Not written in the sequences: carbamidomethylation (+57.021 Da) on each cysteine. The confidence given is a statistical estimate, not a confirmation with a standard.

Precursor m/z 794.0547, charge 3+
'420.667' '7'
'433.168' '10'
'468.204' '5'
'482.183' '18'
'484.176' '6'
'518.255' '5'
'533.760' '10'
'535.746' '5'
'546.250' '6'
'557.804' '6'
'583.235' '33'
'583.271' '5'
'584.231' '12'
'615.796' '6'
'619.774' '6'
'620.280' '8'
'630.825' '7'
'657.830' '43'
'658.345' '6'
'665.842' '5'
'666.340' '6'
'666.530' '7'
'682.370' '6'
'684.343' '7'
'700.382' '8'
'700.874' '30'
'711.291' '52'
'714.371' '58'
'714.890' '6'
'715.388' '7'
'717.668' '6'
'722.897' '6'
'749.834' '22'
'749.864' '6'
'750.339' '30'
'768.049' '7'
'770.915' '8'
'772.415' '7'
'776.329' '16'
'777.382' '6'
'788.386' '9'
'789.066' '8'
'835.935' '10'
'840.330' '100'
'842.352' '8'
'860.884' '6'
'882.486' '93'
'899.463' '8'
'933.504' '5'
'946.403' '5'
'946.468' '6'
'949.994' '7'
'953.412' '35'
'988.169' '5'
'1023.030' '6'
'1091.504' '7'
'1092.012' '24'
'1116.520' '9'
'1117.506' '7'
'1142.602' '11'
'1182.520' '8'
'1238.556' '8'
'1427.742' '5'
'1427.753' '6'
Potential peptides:
* VVAVREPMPYGDLIEQTCM[Oxidation]R | 0.90
Mods: oxidation on M19
Elemental formula: C101H166N28O32S3
Monoisotopic mass: 2379.1385 Da
Precursor mass error: +1.6 ppm
Bond coverage: 9 of 19
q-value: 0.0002
Protein's organism: Candidatus Lokiarchaeum
Order not shown by the fragments: A3-M8, P9-Y10, G11-D12, C18-R20
Interpreted peaks: 482.183 = y3; 583.235 = y4; 711.291 = y5; 840.330 = y6; 420.667 = y6++; 953.412 = y7; 533.760 = y8++; 1238.556 = y10; 619.774 = y10++; 749.834 = y12++; 1091.504 = y18++; 882.486 = b8; 1142.602 = b10; 657.830 = b12++; 1427.742 = b13; 714.371 = b13++; 770.915 = b14++; 899.463 = b16++; 949.994 = b17++; 468.204 = y7-H2O++; 788.386 = precursor-NH3+++; 433.168 = int PYGD; 620.280 = y10++ 13C; 750.339 = y12++ 13C

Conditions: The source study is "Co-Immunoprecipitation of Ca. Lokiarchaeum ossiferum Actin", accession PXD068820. The sample is from Candidatus Lokiarchaeum ossiferum. Conditions of this sample: material: formaldehyde-crosslinked cell lysate; treatment: anti-Lokiactin antibody pull-down; extract: immunoprecipitation, on-bead digest. Protein digestion was performed with trypsin. Acquisition was done on timsTOF HT.